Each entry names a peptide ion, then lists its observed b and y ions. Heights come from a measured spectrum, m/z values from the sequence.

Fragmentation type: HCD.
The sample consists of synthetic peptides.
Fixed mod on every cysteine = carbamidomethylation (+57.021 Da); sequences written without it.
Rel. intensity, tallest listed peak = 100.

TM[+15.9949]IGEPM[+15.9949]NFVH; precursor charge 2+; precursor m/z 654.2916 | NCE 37
249.090: 100.0 (b2)
156.077: 57.0 (y1)
760.345: 43.0 (y6)
946.409: 17.0 (y8)
255.145: 15.0 (y2)
516.257: 12.0 (y4)
402.214: 10.0 (y3)
1059.493: 10.0 (y9)
362.174: 8.0 (b3)
380.676: 5.0 (y6++)
419.196: 5.0 (b4)
548.238: 3.0 (b5)
663.292: 3.0 (y5)
792.327: 2.0 (b7)
889.387: 2.0 (y7)

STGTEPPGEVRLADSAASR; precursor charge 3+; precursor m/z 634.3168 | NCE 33
713.376: 100.0 (y14++)
856.932: 24.0 (y17++)
664.849: 17.0 (y13++)
491.257: 11.0 (y5)
777.897: 9.0 (y15++)
189.087: 8.0 (b2)
523.291: 5.0 (y10++)
828.421: 5.0 (y16++)
347.156: 3.0 (b4)
616.323: 3.0 (y12++)
175.119: 2.0 (y1)

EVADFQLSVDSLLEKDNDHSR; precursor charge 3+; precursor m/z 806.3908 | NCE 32
864.432: 100.0 (y15++)
807.890: 91.9 (y14++)
229.118: 63.5 (b2)
399.210: 62.2 (y3)
1095.027: 48.7 (y19++)
175.119: 45.9 (y1)
1059.509: 39.2 (y18++)
871.402: 33.8 (y7)
1113.528: 33.8 (y9)
928.461: 32.4 (y16++)
1000.444: 31.1 (y8)
764.374: 27.0 (y13++)
1001.995: 25.7 (y17++)
1428.671: 24.3 (y12)
1614.772: 23.0 (y14)
300.155: 21.6 (b3)
657.326: 20.3 (y11++)
1313.644: 20.3 (y11)
628.280: 18.9 (y5)
415.182: 14.9 (b4)
714.839: 14.9 (y12++)

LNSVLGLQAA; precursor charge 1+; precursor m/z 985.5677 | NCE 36
315.166: 100.0 (b3)
228.134: 84.1 (b2)
414.235: 23.8 (b4)
289.151: 7.9 (y3)
584.340: 6.3 (b6)
697.424: 3.2 (b7)
161.092: 1.6 (y2)
527.319: 1.6 (b5)

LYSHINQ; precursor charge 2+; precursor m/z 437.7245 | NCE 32
501.246: 100.0 (b4)
598.294: 61.0 (y5)
147.076: 60.0 (y1)
761.358: 41.0 (y6)
261.119: 33.0 (y2)
511.262: 33.0 (y4)
614.330: 23.0 (b5)
374.203: 17.0 (y3)
728.373: 12.0 (b6)
277.155: 11.0 (b2)

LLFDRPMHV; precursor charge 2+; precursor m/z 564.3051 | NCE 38
901.435: 100.0 (y7)
1014.519: 35.0 (y8)
255.145: 29.0 (y2)
873.465: 26.0 (b7)
754.366: 23.0 (y6)
639.340: 21.0 (y5)
227.175: 18.0 (b2)
483.238: 15.0 (y4)
645.372: 9.0 (b5)
507.763: 6.0 (y8++)
451.221: 5.0 (y7++)
118.086: 3.0 (y1)
386.186: 3.0 (y3)
742.425: 3.0 (b6)
1010.524: 3.0 (b8)
320.173: 2.0 (y5++)
505.766: 1.0 (b8++)

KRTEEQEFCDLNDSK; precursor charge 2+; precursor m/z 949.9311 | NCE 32
234.145: 100.0 (y2)
1323.563: 71.0 (b10)
463.215: 47.0 (y4)
576.299: 45.0 (y5)
901.437: 36.0 (b7)
349.172: 35.0 (y3)
833.362: 32.0 (b13++)
644.336: 24.0 (b5)
147.113: 22.0 (y1)
662.285: 22.0 (b10++)
1048.506: 21.0 (b8)
1665.717: 21.0 (b13)
515.294: 15.0 (b4)
691.326: 15.0 (y6)
851.356: 15.0 (y7)
998.425: 12.0 (y8)
772.395: 9.0 (b6)
885.884: 8.0 (y14++)
718.827: 7.0 (b11++)
1436.647: 6.0 (b11)

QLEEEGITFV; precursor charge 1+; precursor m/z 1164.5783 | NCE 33
371.193: 100.0 (b3)
242.150: 88.1 (b2)
686.299: 72.9 (b6)
500.235: 54.2 (b4)
265.155: 35.6 (y2)

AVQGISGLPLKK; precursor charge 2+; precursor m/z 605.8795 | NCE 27
912.588: 100.0 (y9)
742.482: 97.0 (y7)
520.827: 96.0 (y10++)
485.345: 40.0 (y4)
299.171: 34.0 (b3)
356.193: 34.0 (b4)
1040.646: 34.0 (y10)
655.450: 28.0 (y6)
171.113: 27.0 (b2)
855.566: 20.0 (y8)
570.361: 17.0 (y11++)
469.277: 16.0 (b5)
726.414: 12.0 (b8)
147.113: 11.0 (y1)
556.309: 8.0 (b6)
275.208: 7.0 (y2)
613.330: 4.0 (b7)
936.551: 4.0 (b10)
456.797: 3.0 (y9++)
388.292: 2.0 (y3)
1064.646: 2.0 (b11)
371.745: 1.0 (y7++)
823.467: 1.0 (b9)

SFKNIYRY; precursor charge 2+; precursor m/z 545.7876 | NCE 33
728.373: 100.0 (y5)
856.468: 48.0 (y6)
428.737: 35.0 (y6++)
614.330: 29.0 (y4)
501.246: 24.0 (y3)
502.272: 9.0 (y7++)
338.182: 7.0 (y2)
477.246: 7.0 (b4)
235.108: 6.0 (b2)
455.251: 4.0 (b7++)
590.330: 3.0 (b5)
363.203: 2.0 (b3)

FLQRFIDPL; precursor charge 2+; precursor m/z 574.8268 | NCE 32
920.499: 100.0 (b7)
229.155: 73.0 (y2)
888.494: 15.0 (y7)
805.472: 14.0 (b6)
692.388: 10.0 (b5)
344.182: 9.0 (y3)
545.319: 9.0 (b4)
261.160: 5.0 (b2)
760.435: 4.0 (y6)
460.753: 3.0 (b7++)
1001.578: 3.0 (y8)
132.102: 2.0 (y1)
1017.552: 2.0 (b8)